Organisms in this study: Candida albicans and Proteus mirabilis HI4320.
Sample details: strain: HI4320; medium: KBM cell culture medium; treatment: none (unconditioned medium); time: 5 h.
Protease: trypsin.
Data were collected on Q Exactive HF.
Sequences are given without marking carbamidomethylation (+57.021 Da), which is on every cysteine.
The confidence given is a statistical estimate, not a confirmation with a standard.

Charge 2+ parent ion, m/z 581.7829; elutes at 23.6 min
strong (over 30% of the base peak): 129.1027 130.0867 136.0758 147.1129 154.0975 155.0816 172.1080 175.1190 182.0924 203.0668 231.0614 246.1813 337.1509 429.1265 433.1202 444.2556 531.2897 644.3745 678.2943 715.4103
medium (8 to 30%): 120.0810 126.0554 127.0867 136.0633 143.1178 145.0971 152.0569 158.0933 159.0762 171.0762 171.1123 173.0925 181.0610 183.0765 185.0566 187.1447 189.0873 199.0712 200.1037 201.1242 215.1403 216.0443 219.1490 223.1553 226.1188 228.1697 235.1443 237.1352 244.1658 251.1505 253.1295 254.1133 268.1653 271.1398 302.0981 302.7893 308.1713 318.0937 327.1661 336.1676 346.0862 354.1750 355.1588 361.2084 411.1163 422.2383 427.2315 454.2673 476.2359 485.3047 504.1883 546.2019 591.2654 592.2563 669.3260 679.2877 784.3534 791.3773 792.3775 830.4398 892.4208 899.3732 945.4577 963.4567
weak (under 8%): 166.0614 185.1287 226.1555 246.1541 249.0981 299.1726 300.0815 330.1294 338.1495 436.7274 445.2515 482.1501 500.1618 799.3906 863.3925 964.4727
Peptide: QAATLSDDDVK
How sure: confident, 99%
Modifications: none
Chemical formula: C47H79N13O21
Error: -0.1 ppm
Source protein: Peptidase (PMI3613, B4EX12)
Protein's organism: Proteus mirabilis
Stretches of unproven order: Q1-A2
Identified fragments: 129.10 (y1-H2O); 130.09 (y1-NH3); 147.11 (y1); 172.11 (a2); 182.09 (b2-H2O); 183.08 (b2-NH3); 200.10 (b2); 228.17 (y2-H2O); 246.18 (y2); 253.13 (b3-H2O); 254.11 (b3-NH3); 271.14 (b3); 300.08 (int SDD-H2O); 318.09 (int SDD); 330.13 (int DDV); 346.09 (int DDD); 354.18 (b4-H2O); 355.16 (b4-NH3); 361.21 (y3); 433.12 (int SDDD); 476.24 (y4); 591.27 (y5); 669.33 (b7-H2O); 678.29 (y6); 784.35 (b8-H2O); 791.38 (y7); 892.42 (y8); 899.37 (b9-H2O); 945.46 (y9-H2O); 963.46 (y9)